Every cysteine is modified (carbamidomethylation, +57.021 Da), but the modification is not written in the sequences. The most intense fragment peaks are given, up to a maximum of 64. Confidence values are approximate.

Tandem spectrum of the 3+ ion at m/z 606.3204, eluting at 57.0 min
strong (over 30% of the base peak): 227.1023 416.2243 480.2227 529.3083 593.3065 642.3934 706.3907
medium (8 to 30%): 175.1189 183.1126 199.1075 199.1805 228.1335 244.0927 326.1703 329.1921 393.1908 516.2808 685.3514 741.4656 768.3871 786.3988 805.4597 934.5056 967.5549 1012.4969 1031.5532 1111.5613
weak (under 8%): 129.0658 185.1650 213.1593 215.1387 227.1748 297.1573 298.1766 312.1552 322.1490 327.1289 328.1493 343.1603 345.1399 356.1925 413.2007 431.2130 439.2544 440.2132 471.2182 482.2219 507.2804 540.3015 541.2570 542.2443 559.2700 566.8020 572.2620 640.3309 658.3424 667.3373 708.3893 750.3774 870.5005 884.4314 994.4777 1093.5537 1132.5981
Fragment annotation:
| m/z | ion |
|---|---|
| 175.1189 | y(1) |
| 393.1908 | y(3) |
| 480.2227 | y(4) |
| 593.3065 | y(5) |
| 297.1573 | y(5) 2+ |
| 706.3907 | y(6) |
| 805.4597 | y(7) |
| 934.5056 | y(8) |
| 1031.5532 | y(9) |
| 516.2808 | y(9) 2+ |
| 1132.5981 | y(10) |
| 566.8020 | y(10) 2+ |
| 129.0658 | b(2) |
| 228.1335 | b(3) |
| 356.1925 | b(4) |
| 471.2182 | b(5) |
| 572.2620 | b(6) |
| 685.3514 | b(7) |
| 786.3988 | b(8) |
| 1012.4969 | b(10) |
| 1111.5613 | b(11) |
| 329.1921 | y(3)-CH4SO |
| 416.2243 | y(4)-CH4SO |
| 529.3083 | y(5)-CH4SO |
| 642.3934 | y(6)-CH4SO |
| 741.4656 | y(7)-CH4SO |
| 870.5005 | y(8)-CH4SO |
| 967.5549 | y(9)-CH4SO |
| 507.2804 | y(9)-H2O 2+ |
| 667.3373 | b(7)-H2O |
| 768.3871 | b(8)-H2O |
| 994.4777 | b(10)-H2O |
| 1093.5537 | b(11)-H2O |
| 185.1650 | int. VL-CO |
| 199.1075 | int. TP |
| 199.1805 | int. LL-CO |
| 213.1593 | int. VL |
| 215.1387 | int. TL |
| 227.1023 | int. PE |
| 227.1748 | int. LL |
| 244.0927 | int. QD |
| 326.1703 | int. PEV |
| 327.1289 | int. QDT-H2O |
| 328.1493 | int. TPE |
| 343.1603 | int. VQD |
| 345.1399 | int. QDT |
| 431.2130 | int. DTLT |
| 439.2544 | int. PEVL |
Call: GAVQDTLTPEVLLSAM[Oxidation]R, secure, 99%
Formula: C77H133N21O27S
Calculated monoisotopic mass: 1815.9400 Da
Share of listed intensity explained: 91%
Backbone bonds with an ion: 14 of 16
Measured neutral mass: 1815.939 Da
Residues whose order the peaks leave open: G1-A2, A15-M16

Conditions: The specimen is from Homo sapiens. Digestion enzyme: trypsin. Fragmented using HCD.